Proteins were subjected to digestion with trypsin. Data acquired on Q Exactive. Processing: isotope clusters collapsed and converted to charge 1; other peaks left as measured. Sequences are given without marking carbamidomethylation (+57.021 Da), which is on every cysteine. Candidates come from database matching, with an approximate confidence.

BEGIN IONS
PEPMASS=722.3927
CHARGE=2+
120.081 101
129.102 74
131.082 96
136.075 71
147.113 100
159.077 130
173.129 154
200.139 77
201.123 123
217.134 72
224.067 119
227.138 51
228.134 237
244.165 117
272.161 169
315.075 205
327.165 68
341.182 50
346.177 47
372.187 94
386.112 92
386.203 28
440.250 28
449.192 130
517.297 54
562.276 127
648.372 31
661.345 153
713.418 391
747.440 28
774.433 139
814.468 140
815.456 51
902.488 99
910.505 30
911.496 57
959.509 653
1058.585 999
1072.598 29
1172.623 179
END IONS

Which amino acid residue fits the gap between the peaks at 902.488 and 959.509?
Delta = 57.021; match: glycine (G) (residue mass 57.021).

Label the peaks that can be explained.
449.192: y3; 562.276: y4; 661.345: y5; 774.433: y6; 902.488: y7; 959.509: y8; 1072.598: y9; 201.123: b2; 372.187: b4; 173.129: a2

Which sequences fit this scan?
1) SLGNIGQLVICNR	0.99

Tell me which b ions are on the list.
b2 and b4.

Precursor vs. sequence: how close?
Error in ppm: +3.1 (calculated m/z 722.3905).